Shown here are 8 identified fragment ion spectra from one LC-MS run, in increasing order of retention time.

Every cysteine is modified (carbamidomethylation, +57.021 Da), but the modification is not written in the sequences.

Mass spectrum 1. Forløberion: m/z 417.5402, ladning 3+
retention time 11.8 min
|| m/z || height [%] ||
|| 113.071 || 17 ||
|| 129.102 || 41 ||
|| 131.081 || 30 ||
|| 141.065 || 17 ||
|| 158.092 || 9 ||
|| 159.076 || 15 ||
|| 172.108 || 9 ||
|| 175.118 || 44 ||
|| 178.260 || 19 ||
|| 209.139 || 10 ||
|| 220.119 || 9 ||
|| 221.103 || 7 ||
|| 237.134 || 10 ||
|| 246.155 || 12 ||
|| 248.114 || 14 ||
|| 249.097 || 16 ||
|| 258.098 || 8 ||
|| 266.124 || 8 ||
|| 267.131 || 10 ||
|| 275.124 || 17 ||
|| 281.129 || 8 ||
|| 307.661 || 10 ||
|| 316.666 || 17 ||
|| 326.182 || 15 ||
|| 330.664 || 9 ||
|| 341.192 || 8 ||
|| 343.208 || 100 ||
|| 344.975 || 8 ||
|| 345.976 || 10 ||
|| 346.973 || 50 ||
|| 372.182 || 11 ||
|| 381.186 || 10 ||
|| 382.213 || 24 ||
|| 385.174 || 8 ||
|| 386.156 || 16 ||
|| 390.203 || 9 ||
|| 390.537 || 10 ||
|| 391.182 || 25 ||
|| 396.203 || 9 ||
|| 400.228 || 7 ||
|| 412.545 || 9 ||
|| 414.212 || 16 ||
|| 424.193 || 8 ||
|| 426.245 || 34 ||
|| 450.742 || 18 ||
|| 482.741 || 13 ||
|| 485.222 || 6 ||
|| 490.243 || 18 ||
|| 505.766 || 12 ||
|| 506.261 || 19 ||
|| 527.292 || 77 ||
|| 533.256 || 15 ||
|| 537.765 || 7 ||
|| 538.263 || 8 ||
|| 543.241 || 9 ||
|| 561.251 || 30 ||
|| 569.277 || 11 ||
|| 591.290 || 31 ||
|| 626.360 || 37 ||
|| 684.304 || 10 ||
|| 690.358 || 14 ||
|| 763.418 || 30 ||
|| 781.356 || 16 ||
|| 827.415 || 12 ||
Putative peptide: GTQHHVTM(+15.99)PAR 99%
Mods: oxidation on M8
What each peak is: a2+ (131.081), b2-H2O+ (141.065), y1-NH3+ (158.092), b2+ (159.076), y3++ (172.108), y1+ (175.118), y2+ (246.155), b5++ (281.129), y3-NH3+ (326.182), b6++ (330.664), y3+ (343.208), b7-H2O++ (372.182), b7++ (381.186), y7-CH4SO++ (382.213), precursor-CH4SO+++ (396.203), y7++ (414.212), b4+ (424.193), y4-CH4SO+ (426.245), y8-CH4SO++ (450.742), y8++ (482.741), y4+ (490.243), y5-CH4SO+ (527.292), a5+ (533.256), y9-H2O++ (537.765), y9-NH3++ (538.263), b5-H2O+ (543.241), b5+ (561.251), y5+ (591.290), y6-CH4SO+ (626.360), y6+ (690.358), y7-CH4SO+ (763.418), y7+ (827.415)

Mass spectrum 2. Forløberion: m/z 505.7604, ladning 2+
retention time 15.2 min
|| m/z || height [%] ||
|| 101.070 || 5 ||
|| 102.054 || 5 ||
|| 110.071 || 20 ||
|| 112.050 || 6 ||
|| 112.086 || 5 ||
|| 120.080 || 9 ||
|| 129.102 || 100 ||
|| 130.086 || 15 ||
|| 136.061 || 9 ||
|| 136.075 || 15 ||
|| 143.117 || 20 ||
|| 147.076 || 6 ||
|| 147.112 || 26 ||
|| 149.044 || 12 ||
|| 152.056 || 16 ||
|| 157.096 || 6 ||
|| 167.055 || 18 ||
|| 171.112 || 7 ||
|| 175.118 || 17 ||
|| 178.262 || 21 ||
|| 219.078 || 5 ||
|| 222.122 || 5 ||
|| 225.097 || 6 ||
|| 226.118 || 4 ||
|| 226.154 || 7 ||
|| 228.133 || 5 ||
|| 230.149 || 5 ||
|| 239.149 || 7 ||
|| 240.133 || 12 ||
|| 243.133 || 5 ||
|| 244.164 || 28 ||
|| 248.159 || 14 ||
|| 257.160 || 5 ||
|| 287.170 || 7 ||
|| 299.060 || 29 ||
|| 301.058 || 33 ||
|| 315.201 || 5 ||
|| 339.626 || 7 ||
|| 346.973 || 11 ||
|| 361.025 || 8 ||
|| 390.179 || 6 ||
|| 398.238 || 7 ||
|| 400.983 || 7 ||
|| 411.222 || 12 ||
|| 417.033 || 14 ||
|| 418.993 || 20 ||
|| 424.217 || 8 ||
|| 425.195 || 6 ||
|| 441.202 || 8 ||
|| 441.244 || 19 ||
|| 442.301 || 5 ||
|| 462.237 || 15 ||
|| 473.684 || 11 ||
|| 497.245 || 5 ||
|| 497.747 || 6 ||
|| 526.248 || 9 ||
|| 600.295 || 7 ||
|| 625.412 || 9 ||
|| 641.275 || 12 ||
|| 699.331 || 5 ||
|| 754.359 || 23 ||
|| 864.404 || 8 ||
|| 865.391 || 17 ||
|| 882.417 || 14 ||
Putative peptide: KQIDDYTK 99%
Mods: none
What each peak is: imm Q (101.070), y1-H2O+ (129.102), y1-NH3+ (130.086), imm Y (136.075), y1+ (147.112), y2-H2O+ (230.149), b2-H2O+ (239.149), b2-NH3+ (240.133), y2+ (248.159), b2+ (257.160), y3+ (411.222), precursor-NH3++ (497.245), precursor-NH3++ 13C (497.747), y4+ (526.248), b5+ (600.295), y5+ (641.275), y6+ (754.359), b7+ (864.404), y7-NH3+ (865.391), y7+ (882.417)

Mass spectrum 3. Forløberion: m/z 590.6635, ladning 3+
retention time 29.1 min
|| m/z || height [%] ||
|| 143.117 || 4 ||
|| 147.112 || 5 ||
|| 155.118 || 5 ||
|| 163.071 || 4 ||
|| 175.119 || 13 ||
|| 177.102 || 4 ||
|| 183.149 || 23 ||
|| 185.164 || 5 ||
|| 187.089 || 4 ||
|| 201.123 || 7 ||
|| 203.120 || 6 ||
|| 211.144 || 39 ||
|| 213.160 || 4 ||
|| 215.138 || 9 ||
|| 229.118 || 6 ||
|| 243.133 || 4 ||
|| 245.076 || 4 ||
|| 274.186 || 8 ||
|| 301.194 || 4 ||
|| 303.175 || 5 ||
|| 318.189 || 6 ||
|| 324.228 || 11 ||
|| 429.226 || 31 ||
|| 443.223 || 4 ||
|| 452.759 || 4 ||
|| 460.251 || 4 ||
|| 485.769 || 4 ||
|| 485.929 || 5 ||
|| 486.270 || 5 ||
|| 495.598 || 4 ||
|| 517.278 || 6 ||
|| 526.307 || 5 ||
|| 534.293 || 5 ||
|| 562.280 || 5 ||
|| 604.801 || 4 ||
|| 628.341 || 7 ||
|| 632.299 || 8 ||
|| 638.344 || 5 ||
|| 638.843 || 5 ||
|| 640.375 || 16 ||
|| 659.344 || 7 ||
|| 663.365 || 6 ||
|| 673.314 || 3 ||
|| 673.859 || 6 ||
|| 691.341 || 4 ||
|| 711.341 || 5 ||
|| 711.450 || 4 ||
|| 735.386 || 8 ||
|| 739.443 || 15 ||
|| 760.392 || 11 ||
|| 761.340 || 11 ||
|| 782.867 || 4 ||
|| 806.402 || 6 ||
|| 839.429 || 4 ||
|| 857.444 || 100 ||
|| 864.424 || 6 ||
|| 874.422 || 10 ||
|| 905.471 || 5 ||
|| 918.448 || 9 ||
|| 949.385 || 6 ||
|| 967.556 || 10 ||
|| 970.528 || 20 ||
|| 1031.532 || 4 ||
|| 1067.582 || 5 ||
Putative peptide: LRGEIAVLDIQDDKGK 90%
Mods: none
What each peak is: y1+ (147.112), y5+ (562.280), b6+ (640.375), y6-NH3+ (673.314), a7+ (711.450), b7+ (739.443), y8+ (918.448), b9+ (967.556), y9+ (1031.532)
Likely also present: LPLPTAQGEVR/2 at m/z 590.84, with y1+ (175.119), b2+ (211.144), y2+ (274.186), b3+ (324.228), y4+ (460.251), y6+ (659.344), y7+ (760.392), y8+ (857.444), y9+ (970.528), y10+ (1067.582)

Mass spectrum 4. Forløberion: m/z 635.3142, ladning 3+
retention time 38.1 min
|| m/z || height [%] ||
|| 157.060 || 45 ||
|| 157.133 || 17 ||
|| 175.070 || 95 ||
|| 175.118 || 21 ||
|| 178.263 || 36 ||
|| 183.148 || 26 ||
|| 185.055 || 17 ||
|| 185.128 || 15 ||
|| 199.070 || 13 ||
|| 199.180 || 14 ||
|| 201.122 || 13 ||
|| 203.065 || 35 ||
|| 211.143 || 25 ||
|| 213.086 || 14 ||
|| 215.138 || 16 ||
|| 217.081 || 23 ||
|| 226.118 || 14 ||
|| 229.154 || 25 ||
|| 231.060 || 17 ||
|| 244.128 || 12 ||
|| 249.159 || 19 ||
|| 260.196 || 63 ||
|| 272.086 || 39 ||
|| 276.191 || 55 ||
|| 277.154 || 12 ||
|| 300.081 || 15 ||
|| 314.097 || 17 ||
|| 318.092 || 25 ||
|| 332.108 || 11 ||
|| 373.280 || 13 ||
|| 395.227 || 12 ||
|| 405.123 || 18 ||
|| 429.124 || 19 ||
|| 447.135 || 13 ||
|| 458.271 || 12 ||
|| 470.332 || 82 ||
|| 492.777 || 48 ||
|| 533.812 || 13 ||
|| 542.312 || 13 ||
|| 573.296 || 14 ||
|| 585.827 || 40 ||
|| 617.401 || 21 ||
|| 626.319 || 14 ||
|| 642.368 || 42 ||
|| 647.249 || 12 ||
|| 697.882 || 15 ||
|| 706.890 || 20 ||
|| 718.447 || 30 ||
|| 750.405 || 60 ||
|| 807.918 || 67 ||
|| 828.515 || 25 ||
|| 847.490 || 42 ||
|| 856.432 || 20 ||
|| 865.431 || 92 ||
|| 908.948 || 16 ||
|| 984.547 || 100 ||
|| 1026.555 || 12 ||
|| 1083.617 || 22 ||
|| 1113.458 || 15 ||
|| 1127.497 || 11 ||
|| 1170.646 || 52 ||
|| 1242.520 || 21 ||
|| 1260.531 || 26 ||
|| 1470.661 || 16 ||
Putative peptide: SSDDSELSVHETFPLLK 99%
Mods: none
What each peak is: b2-H2O+ (157.060), b2+ (175.070), internal-PL-CO (183.148), internal-SD-H2O (185.055), internal-SE-H2O (199.070), internal-LS (201.122), internal-SD (203.065), internal-PL (211.143), internal-SE (217.081), internal-DD (231.060), y2+ (260.196), b3-H2O+ (272.086), internal-SDD-H2O (300.081), internal-DSE-H2O (314.097), internal-SDD (318.092), internal-DSE (332.108), y3+ (373.280), b4+ (405.123), internal-DDSE (447.135), y4+ (470.332), y8++ (492.777), y9++ (542.312), y10++ (585.827), y5+ (617.401), y11++ (642.368), y12-H2O++ (697.882), y12++ (706.890), y6+ (718.447), y13++ (750.405), y14++ (807.918), y7+ (847.490), y15-H2O++ (856.432), y15++ (865.431), y16++ (908.948), y8+ (984.547), y9+ (1083.617), y10+ (1170.646)

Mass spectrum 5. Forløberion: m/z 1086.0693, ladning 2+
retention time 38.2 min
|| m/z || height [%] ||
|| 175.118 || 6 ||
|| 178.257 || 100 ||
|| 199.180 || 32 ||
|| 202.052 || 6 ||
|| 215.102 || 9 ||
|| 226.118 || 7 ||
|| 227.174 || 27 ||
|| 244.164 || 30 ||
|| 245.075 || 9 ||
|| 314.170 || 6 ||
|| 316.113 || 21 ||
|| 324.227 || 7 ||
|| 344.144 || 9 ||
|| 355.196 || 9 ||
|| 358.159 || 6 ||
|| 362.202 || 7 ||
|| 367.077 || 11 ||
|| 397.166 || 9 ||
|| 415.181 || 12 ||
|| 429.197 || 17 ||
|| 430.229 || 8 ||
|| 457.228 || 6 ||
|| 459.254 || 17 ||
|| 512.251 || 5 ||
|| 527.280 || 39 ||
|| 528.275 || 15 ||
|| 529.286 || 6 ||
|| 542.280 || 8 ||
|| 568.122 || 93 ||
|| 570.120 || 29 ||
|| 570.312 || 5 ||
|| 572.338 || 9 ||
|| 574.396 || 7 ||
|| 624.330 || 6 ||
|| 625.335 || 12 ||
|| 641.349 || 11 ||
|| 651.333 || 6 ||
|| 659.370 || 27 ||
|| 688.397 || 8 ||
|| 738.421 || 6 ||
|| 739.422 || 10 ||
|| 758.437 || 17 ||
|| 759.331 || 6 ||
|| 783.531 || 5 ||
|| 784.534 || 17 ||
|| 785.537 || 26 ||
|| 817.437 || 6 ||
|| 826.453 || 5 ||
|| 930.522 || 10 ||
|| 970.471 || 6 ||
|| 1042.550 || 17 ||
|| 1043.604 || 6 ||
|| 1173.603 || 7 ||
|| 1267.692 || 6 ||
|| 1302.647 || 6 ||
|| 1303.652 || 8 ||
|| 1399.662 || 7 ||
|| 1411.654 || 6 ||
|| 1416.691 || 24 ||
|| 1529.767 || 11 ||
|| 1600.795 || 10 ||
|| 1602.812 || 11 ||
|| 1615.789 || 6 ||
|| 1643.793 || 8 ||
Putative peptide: LLENEAAYSHIIELNVGGTK 90%
Mods: none
What each peak is: a2+ (199.180), b2+ (227.174), y4+ (362.202), y7+ (688.397), y8+ (817.437), y9+ (930.522), y10+ (1043.604), y12+ (1267.692)

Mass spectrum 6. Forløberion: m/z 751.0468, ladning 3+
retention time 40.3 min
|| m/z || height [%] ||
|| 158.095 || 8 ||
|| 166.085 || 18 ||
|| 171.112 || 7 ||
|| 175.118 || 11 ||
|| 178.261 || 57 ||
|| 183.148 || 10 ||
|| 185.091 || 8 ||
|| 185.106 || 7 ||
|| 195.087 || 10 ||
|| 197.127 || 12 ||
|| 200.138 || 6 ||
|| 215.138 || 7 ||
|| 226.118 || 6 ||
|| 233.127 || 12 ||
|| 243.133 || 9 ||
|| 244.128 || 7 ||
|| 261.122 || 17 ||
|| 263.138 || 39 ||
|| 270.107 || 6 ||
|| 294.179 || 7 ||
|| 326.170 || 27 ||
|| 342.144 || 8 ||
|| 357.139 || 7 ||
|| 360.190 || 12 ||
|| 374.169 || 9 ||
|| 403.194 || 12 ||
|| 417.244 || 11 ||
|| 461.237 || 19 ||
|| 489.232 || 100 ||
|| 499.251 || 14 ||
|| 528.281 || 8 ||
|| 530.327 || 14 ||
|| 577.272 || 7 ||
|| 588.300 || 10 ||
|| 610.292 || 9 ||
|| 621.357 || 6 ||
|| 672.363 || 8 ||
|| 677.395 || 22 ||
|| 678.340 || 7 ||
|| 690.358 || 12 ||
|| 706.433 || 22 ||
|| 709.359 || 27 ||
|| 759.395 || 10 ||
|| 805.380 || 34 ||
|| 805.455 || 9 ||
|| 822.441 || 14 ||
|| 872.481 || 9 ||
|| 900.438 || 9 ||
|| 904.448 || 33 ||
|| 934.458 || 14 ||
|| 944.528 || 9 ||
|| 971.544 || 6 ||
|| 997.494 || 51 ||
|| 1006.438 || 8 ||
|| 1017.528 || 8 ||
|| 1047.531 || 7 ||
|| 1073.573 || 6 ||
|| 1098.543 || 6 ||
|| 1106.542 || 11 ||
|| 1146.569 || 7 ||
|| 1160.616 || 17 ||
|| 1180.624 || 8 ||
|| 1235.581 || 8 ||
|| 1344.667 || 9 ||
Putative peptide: GHSQSLVLETTTPGSDLSFFK 90%
Mods: none
What each peak is: b2+ (195.087), y2+ (294.179), y9++ (499.251), y4+ (528.281), b6+ (610.292), b7+ (709.359), b8+ (822.441), y8+ (900.438), b9-NH3+ (934.458), y9+ (997.494), y10+ (1098.543)
Likely also present: LLSRPQDALEGVVLSPSLEAR/3 at m/z 750.75, with y1+ (175.118), y6+ (672.363), y7+ (759.395), y8+ (872.481), y9+ (971.544), b11+ (1180.624)

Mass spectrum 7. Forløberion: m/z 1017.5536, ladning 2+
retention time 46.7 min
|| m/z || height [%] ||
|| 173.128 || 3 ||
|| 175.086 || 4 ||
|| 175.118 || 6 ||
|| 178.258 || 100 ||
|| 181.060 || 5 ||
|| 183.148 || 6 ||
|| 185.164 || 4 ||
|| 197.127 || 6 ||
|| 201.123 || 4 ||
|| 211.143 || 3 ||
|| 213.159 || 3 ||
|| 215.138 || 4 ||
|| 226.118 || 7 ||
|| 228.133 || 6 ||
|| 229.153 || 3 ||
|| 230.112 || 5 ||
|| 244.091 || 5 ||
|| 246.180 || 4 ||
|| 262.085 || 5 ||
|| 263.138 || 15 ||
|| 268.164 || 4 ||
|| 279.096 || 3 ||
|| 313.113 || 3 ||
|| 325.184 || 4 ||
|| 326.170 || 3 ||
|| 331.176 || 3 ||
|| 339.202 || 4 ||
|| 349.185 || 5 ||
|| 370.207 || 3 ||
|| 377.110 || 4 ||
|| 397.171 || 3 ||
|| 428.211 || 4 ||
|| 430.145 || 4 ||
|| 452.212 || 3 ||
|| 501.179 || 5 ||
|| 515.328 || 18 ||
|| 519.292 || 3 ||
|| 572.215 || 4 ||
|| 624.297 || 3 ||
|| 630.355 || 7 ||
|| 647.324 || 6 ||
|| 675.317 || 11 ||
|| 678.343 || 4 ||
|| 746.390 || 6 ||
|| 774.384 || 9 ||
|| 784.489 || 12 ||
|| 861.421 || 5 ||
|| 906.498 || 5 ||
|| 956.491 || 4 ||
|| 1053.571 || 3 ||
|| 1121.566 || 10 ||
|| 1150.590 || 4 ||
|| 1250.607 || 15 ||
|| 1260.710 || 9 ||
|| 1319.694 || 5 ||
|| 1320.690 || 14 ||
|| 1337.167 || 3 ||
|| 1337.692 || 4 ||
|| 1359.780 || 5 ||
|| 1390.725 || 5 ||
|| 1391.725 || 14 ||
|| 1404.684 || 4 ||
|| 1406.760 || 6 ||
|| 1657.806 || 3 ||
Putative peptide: (-17.03)-QLQQGHVSIFEPGLASLVK 90%
Mods: cyclisation to pyroglutamate on the N-terminus
What each peak is: a2+ (197.127), y2-NH3+ (229.153), y2+ (246.180), internal-PGL (268.164), a3+ (325.184), internal-PGLA (339.202), internal-LQQ (370.207), a6+ (647.324), b6+ (675.317), a7+ (746.390), b7+ (774.384), y8+ (784.489), b8+ (861.421), b9-H2O+ (956.491), b10+ (1121.566), b11+ (1250.607), y12+ (1260.710), y13+ (1359.780), b13+ (1404.684)

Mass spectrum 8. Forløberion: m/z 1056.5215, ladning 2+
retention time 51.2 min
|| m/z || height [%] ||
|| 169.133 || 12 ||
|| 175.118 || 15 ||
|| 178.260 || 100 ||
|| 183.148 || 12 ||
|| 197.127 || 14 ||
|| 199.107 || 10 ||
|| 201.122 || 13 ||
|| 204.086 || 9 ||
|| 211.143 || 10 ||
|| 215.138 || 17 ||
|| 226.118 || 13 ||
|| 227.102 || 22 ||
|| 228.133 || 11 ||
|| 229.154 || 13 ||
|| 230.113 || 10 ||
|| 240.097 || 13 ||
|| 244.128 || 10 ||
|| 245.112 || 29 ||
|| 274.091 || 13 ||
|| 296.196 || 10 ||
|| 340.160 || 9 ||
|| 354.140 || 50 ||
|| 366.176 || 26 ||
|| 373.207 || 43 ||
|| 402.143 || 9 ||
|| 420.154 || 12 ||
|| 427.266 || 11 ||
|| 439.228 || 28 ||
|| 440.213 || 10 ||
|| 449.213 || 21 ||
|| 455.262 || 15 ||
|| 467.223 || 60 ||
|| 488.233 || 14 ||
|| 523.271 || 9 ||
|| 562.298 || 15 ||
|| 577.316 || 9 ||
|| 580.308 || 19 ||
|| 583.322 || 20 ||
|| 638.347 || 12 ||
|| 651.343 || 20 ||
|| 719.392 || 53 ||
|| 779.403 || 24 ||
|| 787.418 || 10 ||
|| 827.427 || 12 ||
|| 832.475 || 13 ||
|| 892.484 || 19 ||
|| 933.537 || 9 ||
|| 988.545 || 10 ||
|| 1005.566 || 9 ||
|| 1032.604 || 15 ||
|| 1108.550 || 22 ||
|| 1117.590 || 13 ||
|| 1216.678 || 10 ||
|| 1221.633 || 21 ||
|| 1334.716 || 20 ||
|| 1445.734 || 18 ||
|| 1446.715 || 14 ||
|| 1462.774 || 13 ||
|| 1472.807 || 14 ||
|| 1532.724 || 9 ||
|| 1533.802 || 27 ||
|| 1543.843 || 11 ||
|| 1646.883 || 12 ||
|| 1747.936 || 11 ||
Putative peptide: (-17.03)-QQNLLGSYDMFLPVTSSTK 90%
Mods: cyclisation to pyroglutamate on the N-terminus
What each peak is: b2+ (240.097), b3+ (354.140), a4+ (439.228), b4-H2O+ (449.213), b4+ (467.223), y5+ (523.271), b5-H2O+ (562.298), b5+ (580.308), y7+ (719.392), y8+ (832.475), y14+ (1532.724)

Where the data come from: The peptides come from proteins digested with trypsin. Fragmentation was carried out by HCD, with Orbitrap Fusion Lumos as the instrument.